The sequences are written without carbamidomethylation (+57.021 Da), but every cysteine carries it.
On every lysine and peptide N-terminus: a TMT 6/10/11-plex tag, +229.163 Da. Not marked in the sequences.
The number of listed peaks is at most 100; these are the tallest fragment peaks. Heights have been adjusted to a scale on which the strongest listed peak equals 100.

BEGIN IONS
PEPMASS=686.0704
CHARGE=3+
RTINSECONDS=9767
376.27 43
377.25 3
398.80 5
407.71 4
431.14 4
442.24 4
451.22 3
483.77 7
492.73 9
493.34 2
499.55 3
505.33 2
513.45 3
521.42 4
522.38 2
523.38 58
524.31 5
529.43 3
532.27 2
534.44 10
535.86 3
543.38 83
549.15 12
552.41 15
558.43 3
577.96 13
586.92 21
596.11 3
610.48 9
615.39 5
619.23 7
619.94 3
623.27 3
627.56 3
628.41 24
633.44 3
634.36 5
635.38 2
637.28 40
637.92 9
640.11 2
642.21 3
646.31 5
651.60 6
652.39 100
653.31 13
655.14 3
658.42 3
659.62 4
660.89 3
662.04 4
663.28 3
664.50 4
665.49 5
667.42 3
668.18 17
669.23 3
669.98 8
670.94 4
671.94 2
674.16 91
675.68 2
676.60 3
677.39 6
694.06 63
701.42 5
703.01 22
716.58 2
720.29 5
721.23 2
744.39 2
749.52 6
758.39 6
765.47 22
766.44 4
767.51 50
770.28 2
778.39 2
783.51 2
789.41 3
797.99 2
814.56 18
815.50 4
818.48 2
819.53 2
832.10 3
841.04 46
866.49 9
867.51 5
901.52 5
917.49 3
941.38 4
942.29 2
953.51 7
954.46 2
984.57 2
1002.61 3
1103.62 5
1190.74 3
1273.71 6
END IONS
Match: VLASTISTTSTIEFK
Confidence: 99%
Molecular formula: C87[13C]8H160N18[15N]2O29 | Calculated monoisotopic mass: 2055.1869 Da | Intensity explained: 63% | Organism: Homo sapiens | Neutral mass: 2055.189 Da | Residues whose order the peaks leave open: V1-A3, S4-T5
Fragment annotation:
- y1, 376.27
- y1 isotope, 377.25
- b8-H2O++, 492.73
- y2-H2O, 505.33
- b3, 513.45
- y2, 523.38
- y2 isotope, 524.31
- b9-H2O++, 543.38
- b9++, 552.41
- b10-H2O++, 586.92
- y3-H2O, 634.36
- b11-H2O++, 637.28
- y3, 652.39
- y3 isotope, 653.31
- b12-H2O++, 694.06
- b5, 701.42
- b12++, 703.01
- y4, 765.47
- y4 isotope, 766.44
- b13++, 767.51
- b6, 814.56
- b6 isotope, 815.50
- b14++, 841.04
- y5, 866.49
- y5 isotope, 867.51
- b7, 901.52
- y6, 953.51
- y6 isotope, 954.46
- b8, 1002.61
- b9, 1103.62
- b10, 1190.74

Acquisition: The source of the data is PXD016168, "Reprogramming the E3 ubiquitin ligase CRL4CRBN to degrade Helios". Derived from Homo sapiens. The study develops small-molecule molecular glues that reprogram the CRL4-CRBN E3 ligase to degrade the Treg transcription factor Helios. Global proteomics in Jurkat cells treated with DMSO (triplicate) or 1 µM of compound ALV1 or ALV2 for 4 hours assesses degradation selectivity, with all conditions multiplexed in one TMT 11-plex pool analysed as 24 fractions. Sample details: run type: fraction series; strain: Jurkat; material: cells; health: T-cell acute lymphoblastic leukemia cell line; time: 4 hours; tmt channels: vehicle (DMSO) x3, ALV1 1 µM, ALV2 1 µM; fraction: 1. The protease used was trypsin. Peptides were fragmented with CID and the spectra were recorded on Orbitrap Fusion Lumos. Fragment masses are of low resolution, good to about 0.5 m/z.